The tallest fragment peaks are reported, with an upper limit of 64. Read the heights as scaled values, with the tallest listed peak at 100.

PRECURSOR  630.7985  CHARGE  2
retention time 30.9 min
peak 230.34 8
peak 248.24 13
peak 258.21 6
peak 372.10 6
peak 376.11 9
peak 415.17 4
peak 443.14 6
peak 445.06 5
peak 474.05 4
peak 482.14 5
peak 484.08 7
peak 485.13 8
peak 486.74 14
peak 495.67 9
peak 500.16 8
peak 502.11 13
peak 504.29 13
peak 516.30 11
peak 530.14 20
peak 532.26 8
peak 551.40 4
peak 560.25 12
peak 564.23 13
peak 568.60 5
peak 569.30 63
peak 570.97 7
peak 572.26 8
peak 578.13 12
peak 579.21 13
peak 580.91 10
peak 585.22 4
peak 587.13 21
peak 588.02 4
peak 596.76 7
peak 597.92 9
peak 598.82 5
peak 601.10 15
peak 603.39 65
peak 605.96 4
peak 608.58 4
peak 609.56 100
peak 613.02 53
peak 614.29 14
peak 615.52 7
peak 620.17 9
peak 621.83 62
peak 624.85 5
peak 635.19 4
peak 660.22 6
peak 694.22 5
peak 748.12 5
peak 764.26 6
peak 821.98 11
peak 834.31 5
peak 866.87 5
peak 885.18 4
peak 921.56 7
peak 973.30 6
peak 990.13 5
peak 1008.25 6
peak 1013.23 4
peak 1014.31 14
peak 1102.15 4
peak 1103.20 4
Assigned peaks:
* 601.10 = y6
* 532.26 = b3
* 660.22 = b5
* 834.31 = b7
* 921.56 = b8
* 572.26 = b4-NH3
* 504.29 = a3
* 621.83 = precursor-H2O²⁺
First choice: [TMT6plex]-QSSGASSSSFS
Match confidence: fair, 65%
Competing matches: something else [speculative, 35%]

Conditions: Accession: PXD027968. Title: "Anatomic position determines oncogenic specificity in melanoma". The sample derives from Homo sapiens. The proteins were cleaved with trypsin. Measured on Orbitrap Fusion Lumos (CID). Fragments were measured at unit resolution, so match them within 0.5 m/z.